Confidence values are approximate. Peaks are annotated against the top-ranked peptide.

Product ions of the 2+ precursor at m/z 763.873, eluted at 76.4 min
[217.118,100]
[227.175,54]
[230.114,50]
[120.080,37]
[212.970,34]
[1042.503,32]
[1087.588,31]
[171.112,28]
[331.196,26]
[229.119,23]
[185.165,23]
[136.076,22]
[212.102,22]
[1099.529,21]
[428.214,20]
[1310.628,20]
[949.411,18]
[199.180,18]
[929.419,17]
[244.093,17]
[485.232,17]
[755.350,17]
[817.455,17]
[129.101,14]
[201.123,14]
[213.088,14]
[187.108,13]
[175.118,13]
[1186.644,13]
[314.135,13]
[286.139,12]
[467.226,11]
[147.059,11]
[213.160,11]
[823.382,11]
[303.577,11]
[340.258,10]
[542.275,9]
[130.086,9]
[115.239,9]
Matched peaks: 217.118 is y2+ +PT, 428.214 is y4+ +PN, 485.232 is y5+ +G, 929.419 is b10+, 1042.503 is b11+ +L, 1099.529 is b12+ +G, 1310.628 is b14+ +PN, 314.135 is y3-NH3+, 467.226 is y5-H2O+, 755.350 is parent-NH3++, 120.080 is imm(F)
Candidate peptides: {"AGGHGPFSFALGPNPT": "high, 85%"}
Modified residues: none | Formula: C70H99N19O20 | Calculated monoisotopic mass: 1525.7314 Da | Matched intensity: 35% | Backbone bonds with an ion: 4 of 15 | Specificity: one end was not made by the enzyme | Residues whose order the peaks leave open: A1-A10, P13-N14, P15-T16

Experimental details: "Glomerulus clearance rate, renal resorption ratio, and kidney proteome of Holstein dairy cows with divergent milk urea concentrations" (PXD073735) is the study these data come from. organism=Bos taurus. The sample: strain: German Holstein; material: kidney cortex and medulla; medium: total mixed ration, 15% crude protein. Peptides were generated by digestion with trypsin. The instrument used was Q Exactive HF.